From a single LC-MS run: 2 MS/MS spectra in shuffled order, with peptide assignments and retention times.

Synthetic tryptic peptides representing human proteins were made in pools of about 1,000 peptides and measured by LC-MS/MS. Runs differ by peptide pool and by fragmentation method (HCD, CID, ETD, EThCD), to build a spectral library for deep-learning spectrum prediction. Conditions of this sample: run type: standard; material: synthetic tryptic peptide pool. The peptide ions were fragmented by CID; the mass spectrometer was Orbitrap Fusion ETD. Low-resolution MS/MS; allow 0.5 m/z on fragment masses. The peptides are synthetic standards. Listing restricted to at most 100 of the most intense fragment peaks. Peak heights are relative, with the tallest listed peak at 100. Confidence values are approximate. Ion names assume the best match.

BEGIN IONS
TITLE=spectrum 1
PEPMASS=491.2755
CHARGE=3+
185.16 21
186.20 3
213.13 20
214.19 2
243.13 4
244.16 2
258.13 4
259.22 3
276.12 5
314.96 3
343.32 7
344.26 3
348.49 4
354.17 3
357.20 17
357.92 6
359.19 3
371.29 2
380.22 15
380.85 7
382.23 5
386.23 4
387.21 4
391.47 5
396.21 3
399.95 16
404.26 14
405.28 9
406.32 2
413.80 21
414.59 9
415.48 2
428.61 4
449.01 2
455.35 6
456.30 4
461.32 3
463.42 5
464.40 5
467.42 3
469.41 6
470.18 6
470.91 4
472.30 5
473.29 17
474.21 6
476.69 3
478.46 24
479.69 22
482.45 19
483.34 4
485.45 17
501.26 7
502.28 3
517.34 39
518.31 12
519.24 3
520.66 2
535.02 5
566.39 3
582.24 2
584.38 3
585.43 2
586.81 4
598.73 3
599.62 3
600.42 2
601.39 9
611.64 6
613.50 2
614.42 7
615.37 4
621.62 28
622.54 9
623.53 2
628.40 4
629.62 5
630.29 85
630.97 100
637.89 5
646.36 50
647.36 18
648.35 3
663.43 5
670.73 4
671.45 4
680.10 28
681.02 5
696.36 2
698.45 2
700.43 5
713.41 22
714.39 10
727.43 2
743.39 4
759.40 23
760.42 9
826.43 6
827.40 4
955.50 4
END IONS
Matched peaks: 276.12: y2 +EK, 404.26: y3 +Q, 517.34: y4 +I, 646.36: y5 +E, 759.40: y6 +L, 380.22: y6²⁺, 630.29: y10²⁺, 680.10: y11²⁺ +V, 213.13: b2 +LV, 455.35: b4 +KN, 584.38: b5 +E, 713.41: b6 +E, 357.20: b6²⁺, 826.43: b7 +L, 413.80: b7²⁺, 955.50: b8 +E, 478.46: b8²⁺, 258.13: y2-H2O, 386.23: y3-H2O, 628.40: y5-H2O, 185.16: a2, 485.45: precursor-H2O³⁺, 518.31: y4 iso1, 647.36: y5 iso1, 714.39: b6 iso1, 760.42: y6 iso1, 827.40: b7 iso1
Peptide call: LVKNEELEIQEK 0.99
tR = 25.5 min

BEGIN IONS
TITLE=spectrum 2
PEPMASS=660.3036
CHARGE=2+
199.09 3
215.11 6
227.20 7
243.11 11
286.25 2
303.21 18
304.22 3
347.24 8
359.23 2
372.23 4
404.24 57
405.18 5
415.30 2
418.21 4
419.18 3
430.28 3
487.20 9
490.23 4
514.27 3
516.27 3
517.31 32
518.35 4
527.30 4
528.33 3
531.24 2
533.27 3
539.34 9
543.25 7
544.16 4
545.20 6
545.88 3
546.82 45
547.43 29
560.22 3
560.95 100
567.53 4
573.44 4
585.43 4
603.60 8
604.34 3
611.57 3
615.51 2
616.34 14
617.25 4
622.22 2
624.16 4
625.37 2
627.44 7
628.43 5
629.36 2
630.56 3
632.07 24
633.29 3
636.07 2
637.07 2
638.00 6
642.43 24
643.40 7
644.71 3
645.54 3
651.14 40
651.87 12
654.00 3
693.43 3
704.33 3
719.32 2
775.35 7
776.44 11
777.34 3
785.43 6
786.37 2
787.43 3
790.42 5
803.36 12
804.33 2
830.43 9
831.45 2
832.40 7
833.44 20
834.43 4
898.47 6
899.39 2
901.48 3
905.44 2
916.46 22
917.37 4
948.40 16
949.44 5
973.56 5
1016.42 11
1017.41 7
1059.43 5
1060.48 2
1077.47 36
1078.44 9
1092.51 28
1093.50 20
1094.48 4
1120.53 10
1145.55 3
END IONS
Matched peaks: 347.24: y3 +GDR, 404.24: y4 +G, 517.31: y5 +I, 616.34: y6 +V, 719.32: y7 +C, 776.44: y8 +G, 833.44: y9 +G, 948.40: y10 +D, 1077.47: y11 +E, 539.34: y11²⁺, 243.11: b2 +LE, 372.23: b3 +E, 487.20: b4 +D, 704.33: b7 +GGC, 803.36: b8 +V, 916.46: b9 +I, 973.56: b10 +G, 1145.55: b12 +GD, 785.43: b8-H2O, 898.47: b9-H2O, 215.11: a2, 516.27: a5, 651.14: precursor-H2O²⁺, 405.18: y4 iso1, 518.35: y5 iso1, 617.25: y6 iso1, 777.34: y8 iso1, 786.37: b8-H2O iso1, 804.33: b8 iso1, 834.43: y9 iso1, 899.39: b9-H2O iso1, 917.37: b9 iso1, 949.44: y10 iso1, 1078.44: y11 iso1
Peptide call: LEEDGGCVIGGDR 0.99
tR = 26.4 min